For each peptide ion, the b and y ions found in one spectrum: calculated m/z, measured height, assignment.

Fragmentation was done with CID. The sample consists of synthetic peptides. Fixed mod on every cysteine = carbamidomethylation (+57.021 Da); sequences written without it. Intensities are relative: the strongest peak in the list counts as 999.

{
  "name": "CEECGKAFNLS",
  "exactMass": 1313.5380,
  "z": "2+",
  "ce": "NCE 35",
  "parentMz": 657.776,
  "data": [[219.1339,27,"y2"],[290.0805,94,"b2"],[333.1768,48,"y3"],[340.1923,2,"y6^2"],[368.7030,1,"y7^2"],[418.1573,22,"b7^2"],[419.1231,142,"b3"],[448.7184,5,"y8^2"],[480.2453,26,"y4"],[491.6915,14,"b8^2"],[513.2397,10,"y9^2"],[548.7130,242,"b9^2"],[551.2824,71,"y5"],[577.7610,12,"y10^2"],[579.1537,133,"b4"],[605.2550,999,"b10^2"],[636.1752,59,"b5"],[679.3774,24,"y6"],[736.3988,95,"y7"],[764.2702,104,"b6"],[835.3073,70,"b7"],[896.4294,104,"y8"],[982.3757,169,"b8"],[1025.4720,122,"y9"],[1096.4187,110,"b9"],[1154.5146,4,"y10"],[1209.5027,2,"b10"]]
}

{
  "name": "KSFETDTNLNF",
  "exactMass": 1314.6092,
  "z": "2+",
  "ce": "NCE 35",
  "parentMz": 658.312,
  "data": [[216.1343,7,"b2"],[280.1292,271,"y2"],[297.1501,3,"b5^2"],[354.6636,6,"b6^2"],[363.2027,37,"b3"],[393.2133,47,"y3"],[405.1874,10,"b7^2"],[462.2089,39,"b8^2"],[492.2453,166,"b4"],[507.2562,46,"y4"],[518.7509,250,"b9^2"],[575.7724,999,"b10^2"],[593.2930,148,"b5"],[608.3038,53,"y5"],[708.3199,89,"b6"],[723.3308,47,"y6"],[809.3676,109,"b7"],[824.3785,72,"y7"],[923.4105,261,"b8"],[953.4211,29,"y8"],[1036.4945,702,"b9"],[1100.4895,12,"y9"],[1150.5375,151,"b10"],[1187.5215,15,"y10"]]
}

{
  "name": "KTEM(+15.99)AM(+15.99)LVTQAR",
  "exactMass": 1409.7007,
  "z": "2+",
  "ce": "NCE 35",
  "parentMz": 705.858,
  "data": [[230.1499,18,"b2"],[246.1561,31,"y2"],[344.2110,2,"y6^2"],[359.1925,30,"b3"],[374.2146,58,"y3"],[419.1959,1,"b7^2"],[453.2473,7,"y8^2"],[475.2623,313,"y4"],[506.2279,10,"b4"],[519.2539,3,"b9^2"],[526.7650,19,"y9^2"],[574.3307,184,"y5"],[577.2650,28,"b5"],[583.2832,5,"b10^2"],[591.2863,46,"y10^2"],[618.8018,7,"b11^2"],[641.8101,999,"y11^2"],[687.4148,178,"y6"],[724.3004,13,"b6"],[834.4502,104,"y7"],[837.3845,30,"b7"],[905.4873,134,"y8"],[936.4529,80,"b8"],[1037.5006,26,"b9"],[1052.5227,103,"y9"],[1165.5592,18,"b10"],[1181.5653,76,"y10"],[1236.5963,24,"b11"],[1282.6130,85,"y11"]]
}

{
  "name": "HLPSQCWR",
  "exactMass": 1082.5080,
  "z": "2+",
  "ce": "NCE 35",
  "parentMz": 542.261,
  "data": [[175.1190,3,"y1"],[218.1212,1,"b4^2"],[251.1503,421,"b2"],[325.1474,1,"y4^2"],[348.2030,1,"b3"],[361.1983,3,"y2"],[362.1658,1,"b6^2"],[417.1898,19,"y6^2"],[435.2350,1,"b4"],[473.7318,58,"y7^2"],[521.2289,4,"y3"],[563.2936,4,"b5"],[649.2875,3,"y4"],[723.3243,3,"b6"],[736.3195,7,"y5"],[833.3723,999,"y6"],[909.4036,5,"b7"],[946.4564,30,"y7"]]
}